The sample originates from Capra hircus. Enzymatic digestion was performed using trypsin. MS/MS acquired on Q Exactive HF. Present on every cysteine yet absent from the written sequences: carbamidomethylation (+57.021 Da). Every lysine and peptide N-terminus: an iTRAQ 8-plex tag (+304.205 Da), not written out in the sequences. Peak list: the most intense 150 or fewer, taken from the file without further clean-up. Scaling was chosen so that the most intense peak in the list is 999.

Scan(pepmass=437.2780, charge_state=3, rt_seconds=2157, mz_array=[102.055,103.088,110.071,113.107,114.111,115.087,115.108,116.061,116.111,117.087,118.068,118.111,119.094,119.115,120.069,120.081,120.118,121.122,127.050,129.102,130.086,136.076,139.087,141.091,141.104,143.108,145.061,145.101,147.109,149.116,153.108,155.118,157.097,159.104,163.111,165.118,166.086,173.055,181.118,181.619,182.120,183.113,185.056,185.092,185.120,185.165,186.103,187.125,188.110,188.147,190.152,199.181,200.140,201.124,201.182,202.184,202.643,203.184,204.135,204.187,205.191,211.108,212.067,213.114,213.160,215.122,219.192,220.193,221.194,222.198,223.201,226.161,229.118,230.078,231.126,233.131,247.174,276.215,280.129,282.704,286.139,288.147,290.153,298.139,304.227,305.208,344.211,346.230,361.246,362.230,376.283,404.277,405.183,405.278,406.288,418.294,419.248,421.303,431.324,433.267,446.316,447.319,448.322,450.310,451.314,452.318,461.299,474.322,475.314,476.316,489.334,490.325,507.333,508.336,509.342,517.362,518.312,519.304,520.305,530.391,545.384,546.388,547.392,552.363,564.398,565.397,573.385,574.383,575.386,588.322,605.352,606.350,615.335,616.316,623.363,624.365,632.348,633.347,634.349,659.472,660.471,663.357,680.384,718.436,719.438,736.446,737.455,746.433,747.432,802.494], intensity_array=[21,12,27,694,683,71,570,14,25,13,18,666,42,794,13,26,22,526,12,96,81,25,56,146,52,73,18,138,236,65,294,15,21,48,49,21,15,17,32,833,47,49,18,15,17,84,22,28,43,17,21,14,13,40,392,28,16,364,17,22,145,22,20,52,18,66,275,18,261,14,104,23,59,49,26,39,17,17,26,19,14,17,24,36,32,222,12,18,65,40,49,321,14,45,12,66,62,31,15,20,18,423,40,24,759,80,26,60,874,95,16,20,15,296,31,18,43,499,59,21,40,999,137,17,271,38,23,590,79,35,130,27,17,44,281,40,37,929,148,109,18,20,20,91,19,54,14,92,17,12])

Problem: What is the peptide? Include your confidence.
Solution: {"VAVLDGK": "98%"}

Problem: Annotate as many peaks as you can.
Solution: 546.388 [a3] | 475.314 [b2] | 119.115 [tag reporter] | 451.314 [y1] | 113.107 [tag reporter] | 114.111 [tag reporter] | 118.111 [tag reporter] | 574.383 [b3] | 115.108 [tag reporter] | 121.122 [tag reporter] | 447.319 [a2] | 404.277 [b1] | 508.336 [y2] | 623.363 [y3] | 305.208 [intact tag] | 547.392 [a3+i] | 605.352 [y3-H2O] | 476.316 [b2+i] | 718.436 [y4-H2O] | 452.318 [y1+i] | 575.386 [b3+i] | 736.446 [y4] | 376.283 [a1] | 405.278 [b1+i] | 448.322 [a2+i] | 624.365 [y3+i] | 509.342 [y2+i] | 116.111 [tag reporter] | 226.161 [y1^2] | 120.118 [tag reporter] | 490.325 [y2-H2O] | 719.438 [y4-H2O+i] | 737.455 [y4+i] | 286.139 [int LDG] | 802.494 [b5]

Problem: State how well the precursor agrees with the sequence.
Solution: Referenced to the computed m/z of 437.2815, the error is -8.0 ppm.

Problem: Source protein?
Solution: Influenza virus NS1A binding protein (IVNS1ABP, A0A8C2Y4G3), residues 554 to 560 (shared; other genes: 2).

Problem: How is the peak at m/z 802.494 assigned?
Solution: At m/z 802.494 the ion is b5, which denotes the first 5 residues (VAVLD), charge 1+.